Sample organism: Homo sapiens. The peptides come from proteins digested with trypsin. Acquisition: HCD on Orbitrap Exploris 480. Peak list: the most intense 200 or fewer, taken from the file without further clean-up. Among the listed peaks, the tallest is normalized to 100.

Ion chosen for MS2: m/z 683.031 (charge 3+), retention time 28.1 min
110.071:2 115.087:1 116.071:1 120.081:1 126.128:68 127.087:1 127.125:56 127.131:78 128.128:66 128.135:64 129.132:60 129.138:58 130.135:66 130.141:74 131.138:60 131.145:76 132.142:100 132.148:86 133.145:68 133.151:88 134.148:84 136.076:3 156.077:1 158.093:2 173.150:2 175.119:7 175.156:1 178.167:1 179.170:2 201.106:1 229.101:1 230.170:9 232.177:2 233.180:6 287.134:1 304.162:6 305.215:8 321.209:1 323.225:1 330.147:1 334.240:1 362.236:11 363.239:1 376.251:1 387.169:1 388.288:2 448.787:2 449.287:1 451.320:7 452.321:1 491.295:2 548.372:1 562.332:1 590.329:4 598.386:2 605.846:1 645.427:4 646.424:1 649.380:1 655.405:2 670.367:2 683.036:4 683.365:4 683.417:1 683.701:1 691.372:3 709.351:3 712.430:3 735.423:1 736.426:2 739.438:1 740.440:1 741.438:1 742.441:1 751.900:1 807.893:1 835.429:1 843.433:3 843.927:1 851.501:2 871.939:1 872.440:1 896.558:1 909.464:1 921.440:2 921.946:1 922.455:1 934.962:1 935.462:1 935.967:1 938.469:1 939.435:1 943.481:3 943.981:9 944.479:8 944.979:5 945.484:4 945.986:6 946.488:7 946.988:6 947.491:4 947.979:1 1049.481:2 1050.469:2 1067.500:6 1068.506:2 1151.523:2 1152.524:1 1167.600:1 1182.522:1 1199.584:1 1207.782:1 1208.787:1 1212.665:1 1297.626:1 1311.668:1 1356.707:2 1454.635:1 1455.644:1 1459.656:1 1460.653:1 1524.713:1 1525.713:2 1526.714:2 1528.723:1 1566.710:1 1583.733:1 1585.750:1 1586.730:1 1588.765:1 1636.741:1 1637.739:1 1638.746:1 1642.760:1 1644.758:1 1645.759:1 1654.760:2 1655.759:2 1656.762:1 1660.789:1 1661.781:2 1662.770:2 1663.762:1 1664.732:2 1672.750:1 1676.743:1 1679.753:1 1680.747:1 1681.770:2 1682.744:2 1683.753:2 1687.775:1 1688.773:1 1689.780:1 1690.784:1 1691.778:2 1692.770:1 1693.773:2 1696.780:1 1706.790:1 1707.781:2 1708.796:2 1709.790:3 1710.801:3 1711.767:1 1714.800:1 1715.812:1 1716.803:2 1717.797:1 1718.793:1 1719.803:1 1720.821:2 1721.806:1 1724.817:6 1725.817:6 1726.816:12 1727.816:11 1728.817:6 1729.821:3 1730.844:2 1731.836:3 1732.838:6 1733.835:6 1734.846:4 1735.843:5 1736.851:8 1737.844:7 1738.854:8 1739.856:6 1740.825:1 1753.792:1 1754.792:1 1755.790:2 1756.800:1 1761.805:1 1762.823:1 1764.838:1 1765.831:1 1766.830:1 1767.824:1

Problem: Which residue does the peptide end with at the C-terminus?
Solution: Lysine (K).

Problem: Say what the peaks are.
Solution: y(1) = 451.320; y(2) = 598.386; y(3) = 655.405; y(4) = 712.430; y(5) = 896.558; y(5)++ = 448.787; y(9) = 1212.665; y(11) = 1356.707; y(14)++ = 843.433; b(1) = 362.236; b(3) = 590.329; b(4) = 691.372; b(6) = 835.429; b(10) = 1151.523; a(1) = 334.240; a(3) = 562.332; parent+++ = 683.036; imm(F) = 120.081; cleaved tag = 305.215; tag reporter = 126.128; tag reporter = 127.125; tag reporter = 127.131; tag reporter = 128.128; tag reporter = 128.135; tag reporter = 129.132; tag reporter = 129.138; tag reporter = 130.135; tag reporter = 130.141; tag reporter = 131.138; tag reporter = 131.145; tag reporter = 132.142; tag reporter = 132.148; tag reporter = 133.145; tag reporter = 133.151; tag reporter = 134.148; b(1) iso1 = 363.239; y(5)++ iso1 = 449.287; y(1) iso1 = 452.321; parent+++ iso1 = 683.365; parent+++ iso2 = 683.701; y(14)++ iso1 = 843.927; b(10) iso1 = 1152.524

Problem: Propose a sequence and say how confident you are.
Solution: (+304.21)-GPMTGSSGGDR(+28.03)GGFK(+304.21) (confidence 0.90)

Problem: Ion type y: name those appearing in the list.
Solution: y1, y2, y3, y4, y5, y9, y11 and y14.

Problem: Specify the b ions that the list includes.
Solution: b1, b3, b4, b6 and b10.

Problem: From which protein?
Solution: TATA-binding protein-associated factor 2N (TAF15, Q92804), residues 196 to 210.